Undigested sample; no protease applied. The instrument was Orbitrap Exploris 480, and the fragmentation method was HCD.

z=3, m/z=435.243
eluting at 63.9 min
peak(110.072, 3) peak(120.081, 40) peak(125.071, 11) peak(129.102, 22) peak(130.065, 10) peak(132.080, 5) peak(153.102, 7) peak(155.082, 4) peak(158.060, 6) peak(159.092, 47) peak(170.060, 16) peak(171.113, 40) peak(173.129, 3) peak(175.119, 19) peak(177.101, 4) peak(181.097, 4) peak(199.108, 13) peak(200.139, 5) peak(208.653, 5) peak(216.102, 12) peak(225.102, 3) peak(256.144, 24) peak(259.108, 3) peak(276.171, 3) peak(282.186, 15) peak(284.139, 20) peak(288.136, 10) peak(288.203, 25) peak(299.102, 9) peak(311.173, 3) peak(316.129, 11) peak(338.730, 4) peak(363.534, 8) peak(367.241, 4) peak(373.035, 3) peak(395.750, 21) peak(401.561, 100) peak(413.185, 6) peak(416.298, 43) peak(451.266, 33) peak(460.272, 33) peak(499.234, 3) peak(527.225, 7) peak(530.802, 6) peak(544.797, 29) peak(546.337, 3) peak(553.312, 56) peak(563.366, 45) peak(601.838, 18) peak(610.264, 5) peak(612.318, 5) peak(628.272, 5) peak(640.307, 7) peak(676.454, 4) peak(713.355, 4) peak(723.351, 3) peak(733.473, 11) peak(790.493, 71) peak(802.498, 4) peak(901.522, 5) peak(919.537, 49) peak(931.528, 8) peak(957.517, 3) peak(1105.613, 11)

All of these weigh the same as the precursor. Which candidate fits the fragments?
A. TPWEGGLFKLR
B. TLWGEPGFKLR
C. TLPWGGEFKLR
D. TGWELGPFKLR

The answer is A. Compare the matched b and y ions: 19 for A, 7 for B, 8 for C and 7 for D.

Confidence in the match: 0.99
Peak labels: 175.119 is y1, 288.203 is y2, 416.298 is y3, 208.653 is y3++, 563.366 is y4, 282.186 is y4++, 676.454 is y5, 338.730 is y5++, 733.473 is y6, 367.241 is y6++, 790.493 is y7, 395.750 is y7++, 919.537 is y8, 460.272 is y8++, 1105.613 is y9, 553.312 is y9++, 601.838 is y10++, 401.561 is y10+++, 199.108 is b2, 628.272 is b6, 200.139 is y3-NH3++, 546.337 is y4-NH3, 901.522 is y8-H2O, 451.266 is y8-H2O++, 544.797 is y9-NH3++, 181.097 is b2-H2O, 610.264 is b6-H2O, 723.351 is b7-H2O, 171.113 is a2, 256.144 is internal PW-CO, 276.171 is internal FK, 284.139 is internal PW, 288.136 is internal WE-CO, 316.129 is internal WE, 413.185 is internal PWE, 527.225 is internal PWEGG, 640.307 is internal PWEGGL, 120.081 is F immonium, 159.092 is W immonium